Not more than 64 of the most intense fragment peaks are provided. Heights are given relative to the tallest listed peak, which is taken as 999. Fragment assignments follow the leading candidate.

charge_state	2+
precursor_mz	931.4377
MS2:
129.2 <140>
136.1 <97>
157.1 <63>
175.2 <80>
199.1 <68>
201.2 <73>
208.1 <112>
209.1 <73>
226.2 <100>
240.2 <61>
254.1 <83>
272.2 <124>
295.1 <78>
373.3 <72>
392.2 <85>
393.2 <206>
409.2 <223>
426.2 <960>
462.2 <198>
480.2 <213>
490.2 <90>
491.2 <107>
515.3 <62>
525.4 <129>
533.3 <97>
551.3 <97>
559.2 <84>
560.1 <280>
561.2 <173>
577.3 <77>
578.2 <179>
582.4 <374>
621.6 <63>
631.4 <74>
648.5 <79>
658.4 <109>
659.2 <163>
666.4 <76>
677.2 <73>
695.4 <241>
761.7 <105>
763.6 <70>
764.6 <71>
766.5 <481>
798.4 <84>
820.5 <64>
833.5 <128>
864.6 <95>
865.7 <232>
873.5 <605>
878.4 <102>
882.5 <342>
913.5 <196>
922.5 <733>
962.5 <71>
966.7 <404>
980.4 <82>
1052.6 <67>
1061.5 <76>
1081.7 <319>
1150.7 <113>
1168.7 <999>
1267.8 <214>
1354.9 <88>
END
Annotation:
mz,ion
175.2,y1
272.2,y2
426.2,y4
525.4,y5
582.4,y6
695.4,y7
766.5,y8
865.7,y9
966.7,y10
1081.7,y11
1168.7,y12
1267.8,y13
1354.9,y14
226.2,b2
393.2,b3
157.1,y1-H2O
409.2,y4-NH3
1150.7,y12-H2O
208.1,b2-H2O
295.1,b3-H3PO4
490.2,b4-H2O
491.2,b4-NH3
577.3,b5-H2O
578.2,b5-NH3
677.2,b6-NH3
798.4,b8-H3PO4
878.4,b8-H2O
980.4,b9-NH3
480.2,a4
666.4,a6
882.5,precursor-H3PO4 2+
922.5,precursor-H2O 2+
Best candidate: QPS[Phospho]DSVSDTVALGVPGPR, 99%
Chemical formula: C75H125N22O31P
Calculated mass: 1860.8619 Da
Mass error: -0.6 ppm
Backbone bonds with an ion: 15 of 17
From protein: Phosphofurin acidic cluster sorting protein 2 (PACS2, Q86VP3)
Position in protein: 364-381
Protein's organism: Homo sapiens
Order taken from the database: Q1-P2, P15-G16

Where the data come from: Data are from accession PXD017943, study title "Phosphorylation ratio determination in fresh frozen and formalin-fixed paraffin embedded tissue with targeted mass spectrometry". Derived from Homo sapiens. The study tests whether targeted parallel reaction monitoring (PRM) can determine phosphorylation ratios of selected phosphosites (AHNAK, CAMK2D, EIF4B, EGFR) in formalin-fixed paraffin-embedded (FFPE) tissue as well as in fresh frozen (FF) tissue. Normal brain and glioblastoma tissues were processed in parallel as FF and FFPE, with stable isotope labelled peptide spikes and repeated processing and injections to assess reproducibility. Recorded for this sample: material: fresh frozen brain tissue; clinical group: glioblastoma multiforme. Data were collected on Orbitrap Fusion Lumos. Low-resolution MS/MS; allow 0.5 m/z on fragment masses.